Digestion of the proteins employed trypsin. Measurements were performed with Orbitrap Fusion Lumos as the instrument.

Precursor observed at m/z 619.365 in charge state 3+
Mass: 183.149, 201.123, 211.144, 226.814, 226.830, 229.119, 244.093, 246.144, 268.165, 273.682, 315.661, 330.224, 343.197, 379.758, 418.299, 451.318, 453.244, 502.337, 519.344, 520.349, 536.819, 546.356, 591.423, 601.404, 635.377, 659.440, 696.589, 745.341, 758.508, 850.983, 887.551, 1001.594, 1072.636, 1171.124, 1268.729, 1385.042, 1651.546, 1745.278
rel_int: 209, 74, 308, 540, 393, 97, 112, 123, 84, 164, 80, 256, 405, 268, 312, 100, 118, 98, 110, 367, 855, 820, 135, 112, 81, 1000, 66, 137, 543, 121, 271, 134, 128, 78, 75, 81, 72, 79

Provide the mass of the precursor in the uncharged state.
1855.073 Da; that is (m/z − 1.00728) times 3.

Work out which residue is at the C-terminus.
N, that is, asparagine.

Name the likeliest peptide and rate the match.
- [TMTpro]-LQLVENALTVQPLN	very strong

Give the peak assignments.
183.149 (internal-PL-CO) | 201.123 (internal-TV) | 211.144 (internal-PL) | 229.119 (y2-NH3) | 244.093 (internal-EN) | 246.144 (y2) | 343.197 (y3) | 418.299 (b1) | 453.244 (y4-H2O) | 546.356 (b2) | 659.440 (b3) | 758.508 (b4) | 887.551 (b5) | 1001.594 (b6) | 1072.636 (b7)

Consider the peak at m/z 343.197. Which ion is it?
The peak at m/z 343.197 is the ion y3, which here means the last 3 residues (PLN), charge 1+.